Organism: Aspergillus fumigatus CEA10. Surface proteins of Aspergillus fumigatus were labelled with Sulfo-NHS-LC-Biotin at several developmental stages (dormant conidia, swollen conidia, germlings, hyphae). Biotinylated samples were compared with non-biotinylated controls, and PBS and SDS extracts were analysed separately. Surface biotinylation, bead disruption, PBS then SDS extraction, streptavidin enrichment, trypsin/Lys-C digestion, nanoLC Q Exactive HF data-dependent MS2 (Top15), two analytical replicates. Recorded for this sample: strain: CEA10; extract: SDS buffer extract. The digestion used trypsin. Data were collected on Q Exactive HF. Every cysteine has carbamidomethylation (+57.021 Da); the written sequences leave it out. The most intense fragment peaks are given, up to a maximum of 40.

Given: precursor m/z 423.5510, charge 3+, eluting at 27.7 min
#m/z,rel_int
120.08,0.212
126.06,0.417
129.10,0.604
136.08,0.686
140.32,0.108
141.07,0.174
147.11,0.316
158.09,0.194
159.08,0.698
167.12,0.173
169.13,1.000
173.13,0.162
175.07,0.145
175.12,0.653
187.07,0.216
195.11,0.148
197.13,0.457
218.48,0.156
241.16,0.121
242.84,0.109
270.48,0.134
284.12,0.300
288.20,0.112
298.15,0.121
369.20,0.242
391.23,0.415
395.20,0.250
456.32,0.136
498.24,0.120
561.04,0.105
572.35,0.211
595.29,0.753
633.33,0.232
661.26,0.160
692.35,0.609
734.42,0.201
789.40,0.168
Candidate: DAPVPPPPEGHR (0.99)
Mods: none; Formula: C56H85N17O17; Calculated mass: 1267.6309 Da; Share of listed intensity explained: 43%; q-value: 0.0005; Source protein: DNA topoisomerase I (KXV57_003417, A0A229Y098); Observed mass: 1267.631 Da; Order taken from the database: D1-A2, V4-P5, G10-H11
Annotated peaks: {"y1": 175.12, "y3": 369.20, "y4": 498.24, "y5": 595.29, "y5++": 298.15, "y6": 692.35, "y7": 789.40, "y7++": 395.20, "b2": 187.07, "b3": 284.12, "y1-NH3": 158.09, "a2": 159.08, "int PVPP": 391.23}